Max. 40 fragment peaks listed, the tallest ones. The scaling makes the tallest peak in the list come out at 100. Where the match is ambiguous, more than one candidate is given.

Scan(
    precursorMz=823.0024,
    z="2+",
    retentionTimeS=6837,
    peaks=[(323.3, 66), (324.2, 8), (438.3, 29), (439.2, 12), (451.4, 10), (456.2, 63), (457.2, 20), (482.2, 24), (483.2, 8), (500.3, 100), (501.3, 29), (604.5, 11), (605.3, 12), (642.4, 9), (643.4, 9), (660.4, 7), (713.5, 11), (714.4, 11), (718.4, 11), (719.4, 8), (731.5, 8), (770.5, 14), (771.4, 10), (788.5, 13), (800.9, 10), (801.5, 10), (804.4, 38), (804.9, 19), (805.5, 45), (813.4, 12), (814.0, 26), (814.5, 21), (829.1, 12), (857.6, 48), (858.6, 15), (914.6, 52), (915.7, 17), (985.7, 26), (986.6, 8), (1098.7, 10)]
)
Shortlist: {"QGTIFLAGPPLVK(+304.21)": "90%"}
Molecular formula: C71[13C]7H129N18[15N]O19
Error: -0.9 ppm
Explained intensity: 32%
Bond coverage: 5 of 12
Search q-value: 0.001
Measured neutral mass: 1643.990 Da
Residues whose order the peaks leave open: Q1-F5, P9-V12
Identified fragments:
| m/z | ion |
|---|---|
| 451.4 | y(1) |
| 857.6 | y(5) |
| 914.6 | y(6) |
| 985.7 | y(7) |
| 1098.7 | y(8) |
| 660.4 | b(6) |
| 731.5 | b(7) |
| 788.5 | b(8) |
| 642.4 | b(6)-H2O |
| 643.4 | b(6)-NH3 |
| 713.5 | b(7)-H2O |
| 770.5 | b(8)-H2O |
| 814.0 | parent-H2O^2+ |
| 858.6 | y(5) isotope |
| 915.7 | y(6) isotope |
| 986.6 | y(7) isotope |

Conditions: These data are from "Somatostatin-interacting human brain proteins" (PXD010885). This one is from Homo sapiens. The sample: material: brain frontal lobe extract; clinical group: non-dementia postmortem; extract: streptavidin affinity capture eluate with biotinylated somatostatin peptide baits; mixed baits: SST28, SST14, SST14Δ7–10 control. Protein digestion was performed with trypsin. Run on Orbitrap Fusion ETD, fragmented with CID. MS2 resolution: low (0.5 m/z tolerance).